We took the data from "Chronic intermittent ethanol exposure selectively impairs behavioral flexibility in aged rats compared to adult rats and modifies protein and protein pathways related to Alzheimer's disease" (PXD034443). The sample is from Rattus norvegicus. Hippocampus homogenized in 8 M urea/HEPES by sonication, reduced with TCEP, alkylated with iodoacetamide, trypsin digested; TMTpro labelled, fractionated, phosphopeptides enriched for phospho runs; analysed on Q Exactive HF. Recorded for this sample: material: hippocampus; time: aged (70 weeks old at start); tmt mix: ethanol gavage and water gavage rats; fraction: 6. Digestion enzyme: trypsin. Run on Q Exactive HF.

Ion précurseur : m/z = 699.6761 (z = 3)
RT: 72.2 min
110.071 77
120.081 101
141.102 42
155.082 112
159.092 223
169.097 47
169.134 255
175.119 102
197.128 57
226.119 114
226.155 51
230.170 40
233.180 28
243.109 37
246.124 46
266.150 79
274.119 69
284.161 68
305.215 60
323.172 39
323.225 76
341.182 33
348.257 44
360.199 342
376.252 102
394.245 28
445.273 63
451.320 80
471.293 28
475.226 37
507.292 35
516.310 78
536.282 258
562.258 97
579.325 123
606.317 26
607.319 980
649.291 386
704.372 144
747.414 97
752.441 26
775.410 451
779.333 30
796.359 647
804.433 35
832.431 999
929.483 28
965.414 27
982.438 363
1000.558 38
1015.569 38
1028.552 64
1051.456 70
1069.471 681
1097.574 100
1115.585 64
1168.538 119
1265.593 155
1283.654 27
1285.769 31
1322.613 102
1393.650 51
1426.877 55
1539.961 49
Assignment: [+304.2071]-AC[+57.0215]APAGPVSWFSSDGQR
Match confidence: very strong, 99%
Mods: a TMTpro tag on the N-terminus and carbamidomethylation on C2
Monoisotopic mass: 2096.0070 Da
Matched intensity: 91%
Bonds covered: 15 of 16
Measured neutral mass: 2096.006 Da
Peaks accounted for: 120.081 imm. F; 141.102 internal AP-CO; 155.082 internal GP; 159.092 imm. W; 169.097 internal AP; 169.134 internal PV-CO; 175.119 y1; 197.128 internal PV; 226.119 internal PAG; 246.124 internal SW-CO; 266.150 internal PVS-H2O; 274.119 internal SW; 284.161 internal PVS; 305.215 cleaved tag; 323.172 internal PAGP; 341.182 internal GPVS; 348.257 a1; 360.199 y3; 376.252 b1; 475.226 y4; 536.282 b2; 562.258 y5; 579.325 a3; 607.319 b3; 649.291 y6; 704.372 b4; 747.414 a5; 775.410 b5; 779.333 y7-NH3; 796.359 y7; 804.433 a6; 832.431 b6; 929.483 b7; 965.414 y8-NH3; 982.438 y8; 1000.558 a8; 1028.552 b8; 1051.456 y9-H2O; 1069.471 y9; 1097.574 b9-H2O; 1115.585 b9; 1168.538 y10; 1265.593 y11; 1283.654 b10-H2O; 1322.613 y12; 1393.650 y13